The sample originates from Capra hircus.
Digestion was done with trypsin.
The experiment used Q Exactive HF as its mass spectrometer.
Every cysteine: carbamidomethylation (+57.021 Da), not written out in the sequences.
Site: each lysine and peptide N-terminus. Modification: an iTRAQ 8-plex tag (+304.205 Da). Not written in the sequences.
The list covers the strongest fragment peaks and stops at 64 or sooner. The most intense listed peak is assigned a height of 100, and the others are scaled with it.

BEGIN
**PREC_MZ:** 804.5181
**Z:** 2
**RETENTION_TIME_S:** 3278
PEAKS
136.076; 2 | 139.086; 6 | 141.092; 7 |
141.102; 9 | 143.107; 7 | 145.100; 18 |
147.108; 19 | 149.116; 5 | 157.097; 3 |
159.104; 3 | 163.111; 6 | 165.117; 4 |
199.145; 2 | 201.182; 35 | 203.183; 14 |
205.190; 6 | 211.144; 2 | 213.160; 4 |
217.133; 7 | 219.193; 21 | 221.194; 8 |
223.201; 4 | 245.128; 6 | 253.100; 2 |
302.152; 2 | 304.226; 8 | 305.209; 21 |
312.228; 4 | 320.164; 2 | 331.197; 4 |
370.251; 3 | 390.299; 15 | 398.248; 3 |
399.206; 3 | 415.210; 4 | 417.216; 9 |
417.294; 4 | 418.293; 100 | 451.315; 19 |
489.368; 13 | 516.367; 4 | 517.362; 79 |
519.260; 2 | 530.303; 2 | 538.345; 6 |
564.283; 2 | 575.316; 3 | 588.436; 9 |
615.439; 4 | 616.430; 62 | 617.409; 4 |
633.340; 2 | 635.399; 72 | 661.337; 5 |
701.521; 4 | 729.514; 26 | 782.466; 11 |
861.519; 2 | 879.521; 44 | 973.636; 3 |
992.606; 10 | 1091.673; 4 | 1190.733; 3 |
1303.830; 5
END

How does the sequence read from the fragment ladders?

A precursor at m/z 804.5181 with charge 2+ means a neutral mass of 1607.022 Da.

From a start of water plus a proton (19.018), the y ions read from the C-terminal end:
y1 451.315: +432.297 = K(+304.21)
y2 538.345: +87.030 = S
y3 635.399: +97.054 = P
y4 782.466: +147.067 = F
y5 879.521: +97.055 = P
y6 992.606: +113.085 = L/I
y7 1091.673: +99.067 = V
y8 1190.733: +99.060 = V
Delta mass, final y ion to intact peptide (MH+): 417.30 = L/I with the terminal +304.21

The b ladder begins at 1.007 (a proton) and is read from the N-terminus:
b1 418.293: +417.286 = L/I with the terminal +304.21
b2 517.362: +99.069 = V
b3 616.430: +99.068 = V
b4 729.514: +113.084 = L/I
b6 973.636: +244.122 = possibly F + P, or L/I + M
Delta (MH+ - H2O - last b): 616.38 = a stretch of undetermined residues

This spectrum was matched to LVVLPFPSK, which has a computed mass of 1607.027 Da. The ladders do not distinguish L from I.

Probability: 99%
Peak labels: 199.15 [int VV], 211.14 [int LP], 213.16 [int VL], 217.13 [int PF-CO], 245.13 [int PF], 305.21 [intact tag], 312.23 [int VVL], 390.30 [a1], 418.29 [b1], 451.32 [y1], 489.37 [a2], 517.36 [b2], 538.35 [y2], 588.44 [a3], 616.43 [b3], 635.40 [y3], 701.52 [a4], 729.51 [b4], 782.47 [y4], 879.52 [y5], 973.64 [b6], 992.61 [y6], 1091.67 [y7], 1190.73 [y8]